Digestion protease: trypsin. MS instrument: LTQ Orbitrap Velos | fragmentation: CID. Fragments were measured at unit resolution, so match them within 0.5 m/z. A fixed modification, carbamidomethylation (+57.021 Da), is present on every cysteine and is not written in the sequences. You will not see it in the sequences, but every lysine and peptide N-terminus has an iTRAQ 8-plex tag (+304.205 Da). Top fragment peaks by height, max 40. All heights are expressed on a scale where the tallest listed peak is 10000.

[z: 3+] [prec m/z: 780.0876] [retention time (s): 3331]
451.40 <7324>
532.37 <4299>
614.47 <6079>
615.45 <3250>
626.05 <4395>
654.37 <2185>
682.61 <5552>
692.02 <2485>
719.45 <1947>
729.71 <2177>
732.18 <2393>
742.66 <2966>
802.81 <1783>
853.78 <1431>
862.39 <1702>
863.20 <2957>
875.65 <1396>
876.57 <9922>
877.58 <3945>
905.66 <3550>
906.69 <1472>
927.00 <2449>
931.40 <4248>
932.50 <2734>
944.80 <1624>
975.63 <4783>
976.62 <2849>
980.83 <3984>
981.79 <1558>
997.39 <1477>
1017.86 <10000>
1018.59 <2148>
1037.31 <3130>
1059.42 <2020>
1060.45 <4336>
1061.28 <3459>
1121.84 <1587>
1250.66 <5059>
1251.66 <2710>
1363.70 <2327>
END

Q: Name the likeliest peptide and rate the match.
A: NLPIYSEEIVDM(+15.99)YK, near certain, 99%

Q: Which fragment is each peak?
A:
| m/z | ion |
|---|---|
| 451.40 | y1 |
| 532.37 | b2 |
| 614.47 | y2 |
| 615.45 | y2 iso1 |
| 626.05 | b8²⁺ |
| 682.61 | b9²⁺ |
| 732.18 | b10²⁺ |
| 742.66 | b4 |
| 863.20 | b12²⁺ |
| 876.57 | y4 |
| 877.58 | y4 iso1 |
| 905.66 | b5 |
| 906.69 | b5 iso1 |
| 944.80 | b13²⁺ |
| 975.63 | y5 |
| 976.62 | y5 iso1 |
| 1121.84 | b7 |
| 1250.66 | b8 |
| 1251.66 | b8 iso1 |
| 1363.70 | b9 |

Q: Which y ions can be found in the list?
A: y1, y2, y4 and y5.

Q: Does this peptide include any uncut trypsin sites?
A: Missed sites: 0.